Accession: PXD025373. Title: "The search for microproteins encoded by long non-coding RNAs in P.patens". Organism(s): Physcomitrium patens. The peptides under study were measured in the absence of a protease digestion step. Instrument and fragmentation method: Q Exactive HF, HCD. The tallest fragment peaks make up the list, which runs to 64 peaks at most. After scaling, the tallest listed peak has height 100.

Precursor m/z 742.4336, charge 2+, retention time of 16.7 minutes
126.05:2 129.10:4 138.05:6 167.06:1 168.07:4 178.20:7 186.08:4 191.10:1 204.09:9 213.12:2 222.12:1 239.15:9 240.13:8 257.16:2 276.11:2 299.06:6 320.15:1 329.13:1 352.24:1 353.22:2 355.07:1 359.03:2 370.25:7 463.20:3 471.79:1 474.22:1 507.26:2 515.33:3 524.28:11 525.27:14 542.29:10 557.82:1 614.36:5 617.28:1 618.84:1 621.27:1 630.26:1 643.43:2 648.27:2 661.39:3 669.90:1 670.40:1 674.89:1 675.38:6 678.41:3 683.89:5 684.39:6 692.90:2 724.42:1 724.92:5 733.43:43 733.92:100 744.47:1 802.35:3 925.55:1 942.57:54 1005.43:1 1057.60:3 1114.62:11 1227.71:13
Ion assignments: b3-H2O = 239.15, b3-NH3 = 240.13, b3 = 257.16, b4-H2O = 352.24, b4-NH3 = 353.22, b4 = 370.25, y8^2 = 471.79, b6-H2O = 524.28, b6-NH3 = 525.27, b6 = 542.29, y10^2 = 557.82, y11^2 = 614.36, prec-H2O^2 = 733.43, prec-NH3^2 = 733.92, y8-NH3 = 925.55, y8 = 942.57, y9 = 1057.60, y10 = 1114.62, y11 = 1227.71
Proposed peptides:
#1 KGAIGDRISIIVQN, leaning
#2 KGAIGDIRSIIVQN, doubtful